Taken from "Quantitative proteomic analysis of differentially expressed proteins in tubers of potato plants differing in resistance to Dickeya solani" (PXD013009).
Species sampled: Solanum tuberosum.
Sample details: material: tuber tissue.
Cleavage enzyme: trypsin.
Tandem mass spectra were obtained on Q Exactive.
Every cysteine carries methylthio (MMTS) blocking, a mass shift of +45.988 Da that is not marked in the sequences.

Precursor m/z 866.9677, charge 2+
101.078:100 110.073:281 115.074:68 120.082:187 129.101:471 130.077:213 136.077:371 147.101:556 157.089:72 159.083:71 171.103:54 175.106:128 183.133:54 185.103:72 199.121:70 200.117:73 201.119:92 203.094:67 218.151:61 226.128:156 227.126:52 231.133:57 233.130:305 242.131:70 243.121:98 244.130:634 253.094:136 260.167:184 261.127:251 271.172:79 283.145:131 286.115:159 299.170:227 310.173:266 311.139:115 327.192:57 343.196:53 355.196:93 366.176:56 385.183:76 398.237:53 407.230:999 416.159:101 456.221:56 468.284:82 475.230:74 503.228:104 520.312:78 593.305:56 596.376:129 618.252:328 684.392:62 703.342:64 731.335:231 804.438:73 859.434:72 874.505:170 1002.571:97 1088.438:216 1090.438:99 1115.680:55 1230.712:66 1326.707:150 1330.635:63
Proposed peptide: TTYHDIKPGSIIPYK (0.99)
Precursor mass error: +0.7 ppm
Backbone bonds with an ion: 8 of 14
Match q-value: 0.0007
Neutral mass: 1731.921 Da
Stretches of unproven order: T1-Y3, P8-I11, Y14-K15
Fragment assignments: 407.23 (y3); 136.08 (Imm-Y); 618.25 (b5); 110.07 (Imm-H); 310.17 (y2); 731.34 (b6); 874.51 (y8); 1326.71 (b12); 175.11 (a2); 503.23 (b4); 416.16 (internal YHD); 355.20 (internal PGSI); 468.28 (internal PGSII); 520.31 (y4); 475.23 (a4); 859.43 (b7); 1230.71 (y11); 703.34 (a6); 684.39 (y12^2+); 366.18 (internal HDI); 1115.68 (y10)